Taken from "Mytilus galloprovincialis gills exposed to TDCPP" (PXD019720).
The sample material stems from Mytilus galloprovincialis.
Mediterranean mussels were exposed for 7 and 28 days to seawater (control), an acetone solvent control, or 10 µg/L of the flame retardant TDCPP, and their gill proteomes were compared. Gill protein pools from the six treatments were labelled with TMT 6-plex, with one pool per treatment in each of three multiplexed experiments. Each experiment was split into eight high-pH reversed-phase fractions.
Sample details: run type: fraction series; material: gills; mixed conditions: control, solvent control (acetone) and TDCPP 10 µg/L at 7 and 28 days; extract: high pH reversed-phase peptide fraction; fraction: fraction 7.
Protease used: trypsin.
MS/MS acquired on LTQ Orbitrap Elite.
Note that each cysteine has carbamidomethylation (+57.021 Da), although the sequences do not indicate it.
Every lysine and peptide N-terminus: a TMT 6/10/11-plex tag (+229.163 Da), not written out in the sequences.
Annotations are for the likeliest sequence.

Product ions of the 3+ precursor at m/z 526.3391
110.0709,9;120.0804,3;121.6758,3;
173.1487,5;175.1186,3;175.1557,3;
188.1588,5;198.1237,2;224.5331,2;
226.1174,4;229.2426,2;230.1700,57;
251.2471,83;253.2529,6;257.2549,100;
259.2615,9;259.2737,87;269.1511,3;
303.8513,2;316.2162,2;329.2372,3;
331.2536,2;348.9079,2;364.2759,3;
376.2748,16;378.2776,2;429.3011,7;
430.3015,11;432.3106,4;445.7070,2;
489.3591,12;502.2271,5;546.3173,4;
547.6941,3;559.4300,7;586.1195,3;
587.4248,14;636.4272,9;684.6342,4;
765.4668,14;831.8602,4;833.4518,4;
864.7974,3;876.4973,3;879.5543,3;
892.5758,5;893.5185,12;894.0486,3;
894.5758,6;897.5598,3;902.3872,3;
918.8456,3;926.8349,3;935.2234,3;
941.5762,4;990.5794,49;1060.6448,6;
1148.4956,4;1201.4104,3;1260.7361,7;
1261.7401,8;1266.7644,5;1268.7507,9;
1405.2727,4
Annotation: {"y1 +K": 376.2748, "y2 +L": 489.3591, "y3 +F": 636.4272, "y4 +E": 765.4668, "y5 +Q": 893.5185, "y6 +P": 990.5794, "b1 +K": 587.4248, "b4 +PQE": 941.5762, "y5-NH3": 876.4973, "a1": 559.4300, "int. PQEF": 502.2271, "F immonium": 120.0804, "intact tag": 230.1700}
Interpretation: KPQEFLK
Confidence: 0.99
Other possibilities: none
Monoisotopic mass: 1575.9957 Da; Error: -0.1 ppm; Cleavages seen: 6 of 6; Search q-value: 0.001; Source protein: Fumarylacetoacetase-like C-terminal domain-containing protein (MGAL_10B070007, A0A8B6EHT6); Position in protein: 262-268